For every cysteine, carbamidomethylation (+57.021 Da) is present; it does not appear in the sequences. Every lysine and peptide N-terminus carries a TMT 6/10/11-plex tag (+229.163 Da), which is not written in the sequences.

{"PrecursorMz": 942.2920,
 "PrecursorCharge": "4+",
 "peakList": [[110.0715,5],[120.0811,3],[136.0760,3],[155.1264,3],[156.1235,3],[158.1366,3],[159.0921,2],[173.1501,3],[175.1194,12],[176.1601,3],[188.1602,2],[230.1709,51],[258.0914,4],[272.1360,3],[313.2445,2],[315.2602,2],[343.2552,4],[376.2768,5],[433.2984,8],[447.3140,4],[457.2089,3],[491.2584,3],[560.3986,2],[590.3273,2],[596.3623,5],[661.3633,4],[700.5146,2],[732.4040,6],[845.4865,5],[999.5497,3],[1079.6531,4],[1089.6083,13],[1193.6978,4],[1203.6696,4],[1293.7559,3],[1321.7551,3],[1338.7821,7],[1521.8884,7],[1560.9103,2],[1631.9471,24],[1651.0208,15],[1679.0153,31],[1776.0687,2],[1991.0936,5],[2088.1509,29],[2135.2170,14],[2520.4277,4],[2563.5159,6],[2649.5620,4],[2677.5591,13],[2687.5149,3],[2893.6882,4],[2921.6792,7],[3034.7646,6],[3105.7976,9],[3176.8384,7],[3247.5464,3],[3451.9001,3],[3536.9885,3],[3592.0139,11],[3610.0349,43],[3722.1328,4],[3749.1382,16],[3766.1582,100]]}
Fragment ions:
175.1194: y1
491.2584: y4
590.3273: y5
661.3633: y6
732.4040: y7
845.4865: y8
1089.6083: y10
1560.9103: y12
1631.9471: y13
1991.0936: y16
2088.1509: y17
2687.5149: y20
343.2552: b1
700.5146: b2
1079.6531: b5
1193.6978: b6
1321.7551: b7
1679.0153: b8
1776.0687: b9
2135.2170: b12
2563.5159: b14
2677.5591: b15
2921.6792: b17
3034.7646: b18
3105.7976: b19
3176.8384: b20
272.1360: y2-NH3
315.2602: a1
1293.7559: a7
1651.0208: a8
2649.5620: a15
2893.6882: a17
3766.1582: precursor
457.2089: int(PPFD)
120.0811: Imm-F
136.0760: Imm-Y
230.1709: cleaved tag
What it could be:
  LKSYENQKPPFDAKNPFLAAVTTNR (99%)
Mods: only the fixed ones
Molecular formula: C161[13C]16H281N39[15N]4O46
Monoisotopic mass: 3765.1389 Da
Precursor mass error: -0.0 ppm
Explained intensity: 72%
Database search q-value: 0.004
Source protein: NADPH--cytochrome P450 reductase (POR, P16435)
Position in protein: 266-290
Measured neutral mass: 3765.139 Da

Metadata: The sample is from Homo sapiens. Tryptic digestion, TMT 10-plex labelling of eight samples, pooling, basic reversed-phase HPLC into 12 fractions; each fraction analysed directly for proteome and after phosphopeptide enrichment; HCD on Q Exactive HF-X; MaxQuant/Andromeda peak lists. Experimental condition: strain: iPSC line with NKX2-1 GFP and SFTPC tdTomato reporters; material: iPSC-derived alveolar epithelial type 2 cells; genotype: doxycycline-inducible KRAS G12D in AAVS1; extract: whole proteome; tmt mix: doxycycline vs vehicle. Protease used: trypsin. The spectra were recorded on Q Exactive HF-X. Charge deconvolution was applied to those fragments whose charge was readable.